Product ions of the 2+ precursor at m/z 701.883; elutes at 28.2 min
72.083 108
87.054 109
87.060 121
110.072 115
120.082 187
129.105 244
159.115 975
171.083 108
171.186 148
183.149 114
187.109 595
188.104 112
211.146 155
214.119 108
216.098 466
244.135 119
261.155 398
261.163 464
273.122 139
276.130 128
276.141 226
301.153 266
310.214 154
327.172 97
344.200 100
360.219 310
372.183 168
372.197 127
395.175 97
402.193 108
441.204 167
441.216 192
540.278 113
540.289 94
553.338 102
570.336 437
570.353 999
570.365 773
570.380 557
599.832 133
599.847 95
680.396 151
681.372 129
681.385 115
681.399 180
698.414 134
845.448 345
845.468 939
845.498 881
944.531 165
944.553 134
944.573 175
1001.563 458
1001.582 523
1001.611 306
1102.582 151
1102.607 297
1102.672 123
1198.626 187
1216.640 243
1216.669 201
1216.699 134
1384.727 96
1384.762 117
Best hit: SVNTGVFQPLVNK (0.99)
PTMs: none
Elemental formula: C63H103N17O19
Theoretical neutral mass: 1401.7616 Da
Protein: Peptidase S8 and S53, subtilisin, kexin, sedolisin (SGL43_05262, A0ABM9H3L1)
Location: 906-918
Precursor neutral mass: 1401.751 Da
Stretches of unproven order: S1-V2, P9-L10, N12-K13
Fragment assignments:
72.083 immonium V
87.054 immonium N
120.082 immonium F
159.115 a2+
183.149 internal-PL-CO
187.109 b2+
188.104 internal-NT-CO
211.146 internal-PL
214.119 internal-VN
216.098 internal-NT
261.155 y2+
301.153 b3+
310.214 internal-PLV
360.219 y3+
402.193 b4+
441.204 b5-H2O+
540.278 b6-H2O+
553.338 y5-NH3+
570.365 y5+
599.832 y11-H2O++
681.399 y6-NH3+
698.414 y6+
845.498 y7+
944.553 y8+
1001.582 y9+
1102.607 y10+
1216.669 y11+

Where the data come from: Taxonomy: Streptomyces globisporus. Recorded for this sample: material: mycelium; setting: rhizosphere isolate of wild medicinal plants; medium: ISP-4 broth; time: 3 days growth; extract: intracellular proteins, tryptic digest. Protease used: trypsin. Instrument for these spectra: TripleTOF 5600.